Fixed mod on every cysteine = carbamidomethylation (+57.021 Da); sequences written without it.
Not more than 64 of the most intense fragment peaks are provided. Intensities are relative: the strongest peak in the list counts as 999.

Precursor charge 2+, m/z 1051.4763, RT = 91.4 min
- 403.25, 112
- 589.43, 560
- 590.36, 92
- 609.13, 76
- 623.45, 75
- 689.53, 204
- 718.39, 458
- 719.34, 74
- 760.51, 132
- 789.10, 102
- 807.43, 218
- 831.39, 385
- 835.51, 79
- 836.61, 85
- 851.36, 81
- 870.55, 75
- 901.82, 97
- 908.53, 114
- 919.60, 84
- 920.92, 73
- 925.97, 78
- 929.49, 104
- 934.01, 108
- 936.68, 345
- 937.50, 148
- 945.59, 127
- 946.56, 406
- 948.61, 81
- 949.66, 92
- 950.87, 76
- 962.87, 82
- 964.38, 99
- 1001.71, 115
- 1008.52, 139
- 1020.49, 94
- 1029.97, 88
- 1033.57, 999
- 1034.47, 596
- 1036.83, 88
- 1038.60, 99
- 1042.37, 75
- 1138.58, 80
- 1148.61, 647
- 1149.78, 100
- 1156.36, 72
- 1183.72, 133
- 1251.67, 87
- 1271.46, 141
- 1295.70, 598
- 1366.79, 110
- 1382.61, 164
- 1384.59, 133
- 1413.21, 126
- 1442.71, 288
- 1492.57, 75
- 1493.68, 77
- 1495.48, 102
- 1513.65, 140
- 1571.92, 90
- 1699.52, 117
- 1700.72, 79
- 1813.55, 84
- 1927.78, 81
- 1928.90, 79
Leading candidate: INESSEFFTTDLEWNNR (99%)
Mods: none | Molecular formula: C92H132N24O33 | Theoretical neutral mass: 2100.9389 Da | Error: -0.4 ppm | Matched intensity: 47% | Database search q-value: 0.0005 | Stretches of unproven order: I1-S5
Marked peaks: 403.25: y(3); 589.43: y(4); 590.36: y(4) M+1; 718.39: y(5); 719.34: y(5) M+1; 807.43: b(7); 831.39: y(6); 946.56: y(7); 1038.60: b(9)-NH3; 1042.37: precursor-H2O^2+; 1138.58: b(10)-H2O; 1148.61: y(9); 1149.78: y(9) M+1; 1156.36: b(10); 1271.46: b(11); 1295.70: y(10); 1366.79: b(12)-H2O; 1384.59: b(12); 1442.71: y(11); 1513.65: b(13); 1571.92: y(12); 1927.78: b(16); 1928.90: b(16) M+1

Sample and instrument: In terms of species, the sample is from Saccharomyces cerevisiae. The sample: run type: fraction series; material: mother cells; time: one synchronized cell cycle from virgin G1 cells; fraction: 2. enzyme=trypsin. Mass spectrometer used: LTQ Orbitrap. Low-resolution MS/MS; allow 0.5 m/z on fragment masses.